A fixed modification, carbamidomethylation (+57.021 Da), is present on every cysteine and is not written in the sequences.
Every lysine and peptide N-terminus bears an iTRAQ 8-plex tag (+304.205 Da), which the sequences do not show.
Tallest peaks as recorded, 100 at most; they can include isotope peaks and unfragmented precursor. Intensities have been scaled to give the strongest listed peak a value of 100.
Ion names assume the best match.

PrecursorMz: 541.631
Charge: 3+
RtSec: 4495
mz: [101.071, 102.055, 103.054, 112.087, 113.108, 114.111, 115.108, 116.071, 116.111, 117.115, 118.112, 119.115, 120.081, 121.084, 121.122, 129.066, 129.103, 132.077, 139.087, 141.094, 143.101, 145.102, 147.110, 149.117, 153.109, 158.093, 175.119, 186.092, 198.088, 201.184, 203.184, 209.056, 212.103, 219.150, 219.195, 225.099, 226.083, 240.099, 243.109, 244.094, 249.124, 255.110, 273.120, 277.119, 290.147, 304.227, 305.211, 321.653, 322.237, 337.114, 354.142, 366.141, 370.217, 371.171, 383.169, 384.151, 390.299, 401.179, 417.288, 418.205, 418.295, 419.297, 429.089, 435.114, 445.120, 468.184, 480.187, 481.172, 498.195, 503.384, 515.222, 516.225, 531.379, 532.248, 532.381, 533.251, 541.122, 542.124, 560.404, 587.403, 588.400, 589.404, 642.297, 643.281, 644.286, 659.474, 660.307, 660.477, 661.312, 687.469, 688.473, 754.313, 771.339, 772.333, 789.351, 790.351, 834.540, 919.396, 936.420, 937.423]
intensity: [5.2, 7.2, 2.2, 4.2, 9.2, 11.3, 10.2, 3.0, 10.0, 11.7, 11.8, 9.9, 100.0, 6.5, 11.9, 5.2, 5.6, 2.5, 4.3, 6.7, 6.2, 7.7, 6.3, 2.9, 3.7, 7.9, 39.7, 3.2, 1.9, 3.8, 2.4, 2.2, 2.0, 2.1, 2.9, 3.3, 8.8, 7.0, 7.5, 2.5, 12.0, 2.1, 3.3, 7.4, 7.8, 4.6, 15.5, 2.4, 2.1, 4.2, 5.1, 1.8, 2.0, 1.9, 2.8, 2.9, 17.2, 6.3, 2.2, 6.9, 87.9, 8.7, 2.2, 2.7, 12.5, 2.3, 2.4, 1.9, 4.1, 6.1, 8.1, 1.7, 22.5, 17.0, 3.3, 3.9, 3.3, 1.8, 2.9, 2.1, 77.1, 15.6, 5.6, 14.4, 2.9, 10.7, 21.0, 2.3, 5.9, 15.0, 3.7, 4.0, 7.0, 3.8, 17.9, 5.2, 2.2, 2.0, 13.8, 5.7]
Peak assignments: 175.119: y1 +R, 290.147: y2 +D, 418.205: y3 +Q, 532.248: y4 +N, 660.307: y5 +Q, 789.351: y6 +E, 936.420: y7 +F, 418.295: b1 +L, 531.379: b2 +L, 588.400: b3 +G, 687.469: b4 +V, 834.540: b5 +F, 158.093: y1-NH3, 273.120: y2-NH3, 401.179: y3-NH3, 515.222: y4-NH3, 642.297: y5-H2O, 643.281: y5-NH3, 321.653: y5-H2O^2, 771.339: y6-H2O, 919.396: y7-NH3, 390.299: a1, 503.384: a2, 560.404: a3, 659.474: a4, 243.109: int(QN), 244.094: int(QD), 249.124: int(FE-CO), 277.119: int(FE), 371.171: int(QNQ), 101.071: immonium Q, 102.055: immonium E, 112.087: immonium R-NH3, 305.211: whole tag, 113.108: reporter, 114.111: reporter, 115.108: reporter, 116.111: reporter, 117.115: reporter, 118.112: reporter, 119.115: reporter, 121.122: reporter, 419.297: b1 iso1, 516.225: y4-NH3 iso1, 532.381: b2 iso1, 533.251: y4 iso1, 589.404: b3 iso1, 644.286: y5-NH3 iso1, 660.477: a4 iso1, 661.312: y5 iso1, 688.473: b4 iso1, 772.333: y6-H2O iso1, 790.351: y6 iso1, 937.423: y7 iso1
Assignment: LLGVFEQNQDR, 0.99
Modified residues: only the fixed ones
Formula: C64[13C]7H115N20[15N]O22
Monoisotopic mass: 1621.8731 Da
Share of listed intensity explained: 70%
Cleavages seen: 10 of 10
Source protein: Diphosphoinositol polyphosphate phosphohydrolase 3-alpha (Nudt11, D3ZYH3)

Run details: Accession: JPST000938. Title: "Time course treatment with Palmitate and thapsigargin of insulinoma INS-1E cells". organism=Rattus rattus. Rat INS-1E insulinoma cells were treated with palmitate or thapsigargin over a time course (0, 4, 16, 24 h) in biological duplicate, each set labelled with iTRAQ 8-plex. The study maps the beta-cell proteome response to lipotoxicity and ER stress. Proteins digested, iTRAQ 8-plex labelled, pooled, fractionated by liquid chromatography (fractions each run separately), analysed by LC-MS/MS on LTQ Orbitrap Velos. The peptides result from digestion with trypsin. Mass spectrometer: LTQ Orbitrap Velos. Fragmentation method: HCD.